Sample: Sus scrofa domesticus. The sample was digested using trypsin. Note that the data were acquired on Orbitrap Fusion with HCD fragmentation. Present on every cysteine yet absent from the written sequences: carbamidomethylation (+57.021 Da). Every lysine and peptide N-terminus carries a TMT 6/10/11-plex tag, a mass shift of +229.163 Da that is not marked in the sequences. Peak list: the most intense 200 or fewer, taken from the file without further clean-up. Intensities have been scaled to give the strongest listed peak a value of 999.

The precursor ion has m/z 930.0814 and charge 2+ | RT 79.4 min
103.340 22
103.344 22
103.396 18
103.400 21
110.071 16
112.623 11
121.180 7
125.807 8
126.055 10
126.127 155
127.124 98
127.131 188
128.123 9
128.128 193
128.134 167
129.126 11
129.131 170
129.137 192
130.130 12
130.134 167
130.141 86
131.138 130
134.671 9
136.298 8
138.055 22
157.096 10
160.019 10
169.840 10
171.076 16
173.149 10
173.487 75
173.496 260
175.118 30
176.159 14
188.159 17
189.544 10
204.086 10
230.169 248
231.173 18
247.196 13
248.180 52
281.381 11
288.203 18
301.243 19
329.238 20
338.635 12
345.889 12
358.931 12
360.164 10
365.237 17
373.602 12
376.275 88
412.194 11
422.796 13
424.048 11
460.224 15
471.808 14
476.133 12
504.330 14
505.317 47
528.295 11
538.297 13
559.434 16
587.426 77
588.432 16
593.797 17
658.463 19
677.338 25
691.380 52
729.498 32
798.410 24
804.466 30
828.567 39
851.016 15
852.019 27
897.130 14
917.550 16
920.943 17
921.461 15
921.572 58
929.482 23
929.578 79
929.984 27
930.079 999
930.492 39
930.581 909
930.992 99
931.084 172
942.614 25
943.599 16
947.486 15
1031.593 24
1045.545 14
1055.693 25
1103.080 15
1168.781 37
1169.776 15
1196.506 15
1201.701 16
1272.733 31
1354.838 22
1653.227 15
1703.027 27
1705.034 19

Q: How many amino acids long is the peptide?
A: Residues: 11.

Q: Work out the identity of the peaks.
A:
reporter	126.127
reporter	127.124
reporter	127.131
reporter	128.123
reporter	128.128
reporter	128.134
reporter	129.126
reporter	129.131
reporter	129.137
reporter	130.130
reporter	130.134
reporter	130.141
reporter	131.138
intact tag	230.169
intact tag M+1	231.173
y1	376.275
b5^2	471.808
y2	505.317
a1	559.434
b1	587.426
b1 M+1	588.432
b2	658.463
y4	691.380
b3	729.498
y5	804.466
b4	828.567
y6	917.550
prec-NH3^2	921.572
prec^2	930.079
prec^2 M+1	930.581
prec^2 M+2	931.084
b5	942.614
y7	1031.593
b6	1055.693
b7	1168.781
b7 M+1	1169.776
y9	1201.701
y10	1272.733
b9	1354.838

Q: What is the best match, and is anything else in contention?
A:
#1 KAAVNLLGEEK (0.99)